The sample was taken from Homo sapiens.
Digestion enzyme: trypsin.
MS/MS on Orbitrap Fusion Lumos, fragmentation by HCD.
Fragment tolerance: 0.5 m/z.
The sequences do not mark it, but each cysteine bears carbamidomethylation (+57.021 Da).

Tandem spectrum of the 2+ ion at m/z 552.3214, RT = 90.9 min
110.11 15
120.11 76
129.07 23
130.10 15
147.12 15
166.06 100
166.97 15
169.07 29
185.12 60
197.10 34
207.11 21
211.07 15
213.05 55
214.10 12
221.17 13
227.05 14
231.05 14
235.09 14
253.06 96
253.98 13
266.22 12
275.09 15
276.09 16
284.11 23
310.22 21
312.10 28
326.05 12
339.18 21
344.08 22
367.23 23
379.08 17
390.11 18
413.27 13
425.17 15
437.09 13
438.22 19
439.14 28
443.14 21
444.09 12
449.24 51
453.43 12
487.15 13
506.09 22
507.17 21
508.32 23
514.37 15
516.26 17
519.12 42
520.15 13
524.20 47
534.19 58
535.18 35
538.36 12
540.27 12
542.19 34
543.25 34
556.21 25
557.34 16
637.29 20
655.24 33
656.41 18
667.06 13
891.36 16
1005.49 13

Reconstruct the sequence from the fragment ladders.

A neutral mass of 1102.628 Da follows from the precursor at m/z 552.3214 with charge 2+.

y series (read from the C-terminus; start 19.018, water plus a proton):
y1 166.06: +147.04 = F
y2 253.06: +87.00 = S
y4 449.24: +196.18 = a gap (could be P + V, in either order)
y? 891.36: +442.12 = unidentified residues
MH+ minus the last y ion: 212.28 = a gap (could be D + P, or L/I + V, in either order)

We read the b series from the N-terminus, starting from a proton (1.007):
b2 213.05: +212.04 = a gap (could be D + P, or L/I + V, in either order)
b3 312.10: +99.05 = V
b4 413.27: +101.17 = T
b5 542.19: +128.92 = E
b6 655.24: +113.05 = L/I

Combined: [212.04]VTEL[196.18]SF. These steps give only the mass of each gap. Mass does not tell L from I, so L stands for either.

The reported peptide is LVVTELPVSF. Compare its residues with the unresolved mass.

212.04: LV, 212.152 by calculation
196.18: PV, 196.121 by calculation
Its calculated mass is 1102.627 Da, and the precursor gives 1102.628.

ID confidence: high
Annotated peaks: 120.11 [F immonium]; 166.06 [y_1]; 185.12 [a_2]; 213.05 [b_2]; 253.06 [y_2]; 284.11 [a_3]; 312.10 [b_3]; 413.27 [b_4]; 449.24 [y_4]; 524.20 [b_5-H2O]; 542.19 [b_5]; 543.25 [precursor-H2O^2]; 637.29 [b_6-H2O]; 655.24 [b_6]; 656.41 [b_6 M+1]; 891.36 [y_8]